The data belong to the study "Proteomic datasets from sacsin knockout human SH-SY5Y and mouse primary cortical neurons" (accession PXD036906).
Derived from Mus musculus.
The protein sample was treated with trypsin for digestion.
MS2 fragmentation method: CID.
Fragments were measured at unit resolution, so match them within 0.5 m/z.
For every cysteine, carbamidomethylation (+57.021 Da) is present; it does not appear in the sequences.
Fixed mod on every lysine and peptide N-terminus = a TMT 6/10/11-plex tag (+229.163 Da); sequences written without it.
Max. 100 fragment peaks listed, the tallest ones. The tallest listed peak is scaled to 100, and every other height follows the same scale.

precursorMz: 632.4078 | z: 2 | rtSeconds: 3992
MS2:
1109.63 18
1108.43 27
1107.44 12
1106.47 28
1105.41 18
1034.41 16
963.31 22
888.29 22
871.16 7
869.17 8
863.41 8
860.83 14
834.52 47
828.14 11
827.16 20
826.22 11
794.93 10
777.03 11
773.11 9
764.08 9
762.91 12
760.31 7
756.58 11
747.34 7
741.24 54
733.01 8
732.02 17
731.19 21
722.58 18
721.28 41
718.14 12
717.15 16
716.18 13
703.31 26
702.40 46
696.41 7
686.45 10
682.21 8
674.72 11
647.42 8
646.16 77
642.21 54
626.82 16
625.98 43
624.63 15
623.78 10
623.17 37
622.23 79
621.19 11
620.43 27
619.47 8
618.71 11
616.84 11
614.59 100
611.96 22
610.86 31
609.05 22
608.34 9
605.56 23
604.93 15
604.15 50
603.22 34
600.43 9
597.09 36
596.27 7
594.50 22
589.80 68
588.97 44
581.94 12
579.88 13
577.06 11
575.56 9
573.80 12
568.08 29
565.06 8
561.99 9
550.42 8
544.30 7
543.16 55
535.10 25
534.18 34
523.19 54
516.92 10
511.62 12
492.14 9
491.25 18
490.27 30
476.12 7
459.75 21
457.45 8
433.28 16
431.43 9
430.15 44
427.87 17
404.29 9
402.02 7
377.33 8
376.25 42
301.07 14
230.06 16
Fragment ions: y1 +K = 376.25 | y2 +F = 523.19 | y3 +V = 622.23 | y4 +V = 721.28 | y5 +L = 834.52 | y6 +E = 963.31 | b1 +A = 301.07 | b2 +E = 430.15 | b3 +L = 543.16 | b4 +V = 642.21 | b5 +V = 741.24 | b6 +F = 888.29 | a2 = 402.02 | y1 13C = 377.33 | b3 13C = 544.30
Match: AELVVFK (high, 99%)
Elemental formula: C55[13C]8H104N10[15N]2O14; Calculated mass: 1262.8004 Da; Precursor mass error: +0.5 ppm; Share of listed intensity explained: 25%; Backbone bonds with an ion: 6 of 6; Measured neutral mass: 1262.801 Da